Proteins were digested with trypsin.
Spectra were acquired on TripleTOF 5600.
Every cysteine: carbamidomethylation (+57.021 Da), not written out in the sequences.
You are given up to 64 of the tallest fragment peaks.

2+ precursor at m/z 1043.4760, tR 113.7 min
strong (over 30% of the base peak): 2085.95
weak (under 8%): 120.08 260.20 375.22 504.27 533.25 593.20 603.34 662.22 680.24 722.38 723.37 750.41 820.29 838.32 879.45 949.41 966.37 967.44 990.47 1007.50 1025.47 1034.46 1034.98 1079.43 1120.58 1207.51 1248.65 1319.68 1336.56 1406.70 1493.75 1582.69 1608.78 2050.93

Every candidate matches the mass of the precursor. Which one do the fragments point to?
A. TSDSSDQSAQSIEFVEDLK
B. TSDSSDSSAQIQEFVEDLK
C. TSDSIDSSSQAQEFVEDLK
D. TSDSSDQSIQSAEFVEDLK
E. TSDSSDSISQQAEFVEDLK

Answer: B
Per candidate, the matched b and y ions number 12 for A, 21 for B, 11 for C, 12 for D and 14 for E.

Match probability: 99%
Peak annotations:
120.08 immonium F
260.20 y2
375.22 y3
504.27 y4
593.20 b6
603.34 y5
662.22 b7-H2O
680.24 b7
750.41 y6
820.29 b9-H2O
838.32 b9
879.45 y7
966.37 b10
990.47 y8-NH3
1007.50 y8
1034.46 precursor-H2O++
1034.98 precursor-NH3++
1079.43 b11
1120.58 y9
1207.51 b12
1248.65 y10
1319.68 y11
1336.56 b13
1406.70 y12
1493.75 y13
1582.69 b15
1608.78 y14
2085.95 precursor